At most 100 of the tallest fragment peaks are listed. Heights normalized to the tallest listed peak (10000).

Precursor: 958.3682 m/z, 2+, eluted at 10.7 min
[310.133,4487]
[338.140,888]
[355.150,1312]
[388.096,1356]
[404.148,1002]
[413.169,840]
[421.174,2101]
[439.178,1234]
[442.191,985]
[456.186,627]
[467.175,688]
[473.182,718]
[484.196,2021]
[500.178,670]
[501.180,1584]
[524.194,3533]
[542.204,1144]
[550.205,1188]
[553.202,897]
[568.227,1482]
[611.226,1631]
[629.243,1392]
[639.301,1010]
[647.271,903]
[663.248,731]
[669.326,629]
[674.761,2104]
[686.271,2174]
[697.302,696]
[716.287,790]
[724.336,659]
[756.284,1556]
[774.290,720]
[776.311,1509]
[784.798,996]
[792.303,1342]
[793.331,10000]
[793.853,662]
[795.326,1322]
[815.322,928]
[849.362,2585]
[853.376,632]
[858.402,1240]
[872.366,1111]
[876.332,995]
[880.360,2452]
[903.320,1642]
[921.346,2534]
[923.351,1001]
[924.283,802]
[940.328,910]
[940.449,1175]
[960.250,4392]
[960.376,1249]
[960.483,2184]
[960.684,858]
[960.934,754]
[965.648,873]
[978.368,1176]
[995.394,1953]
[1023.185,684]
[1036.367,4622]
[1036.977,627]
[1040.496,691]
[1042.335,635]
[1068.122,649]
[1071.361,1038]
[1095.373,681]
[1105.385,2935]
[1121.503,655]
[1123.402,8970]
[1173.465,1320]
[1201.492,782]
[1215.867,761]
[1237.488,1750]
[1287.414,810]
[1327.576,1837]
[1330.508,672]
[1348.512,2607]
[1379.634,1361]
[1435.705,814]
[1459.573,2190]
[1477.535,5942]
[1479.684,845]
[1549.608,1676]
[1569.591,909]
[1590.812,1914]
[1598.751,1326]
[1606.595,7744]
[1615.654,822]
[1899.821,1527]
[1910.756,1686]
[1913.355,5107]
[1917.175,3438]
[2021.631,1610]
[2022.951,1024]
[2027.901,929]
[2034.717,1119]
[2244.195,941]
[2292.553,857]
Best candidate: EPEGESYEDSPQEEYQ
Conf.: 99%
Modified residues: none | Chemical formula: C80H110N18O37 | Theoretical neutral mass: 1914.7279 Da | Share of listed intensity explained: 44% | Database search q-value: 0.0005 | From protein: Beta-synuclein (Sncb, Q91ZZ3) | Observed mass: 1914.722 Da | Residues the ladder does not order: E1-G4, P11-Q12, Y15-Q16
Fragment ions:
ion	m/z
y3	439.178
y4	568.227
y6	793.331
y7	880.360
y8	995.394
b4	413.169
b5	542.204
b6	629.243
b7	792.303
b8	921.346
b9	1036.367
b10	1123.402
b12	1348.512
b13	1477.535
b14	1606.595
y3-H2O	421.174
y4-H2O	550.205
y6-NH3	776.311
y8-NH3	978.368
b3-H2O	338.140
b5-H2O	524.194
b6-H2O	611.226
b7-H2O	774.290
b8-H2O	903.320
b10-H2O	1105.385
b12-H2O	1330.508
int SPQE	442.191

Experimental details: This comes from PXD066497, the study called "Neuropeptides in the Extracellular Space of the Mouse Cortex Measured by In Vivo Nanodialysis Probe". Taxonomy: Mus musculus. The peptides were analyzed without enzymatic digestion. Which instrument? timsTOF Pro.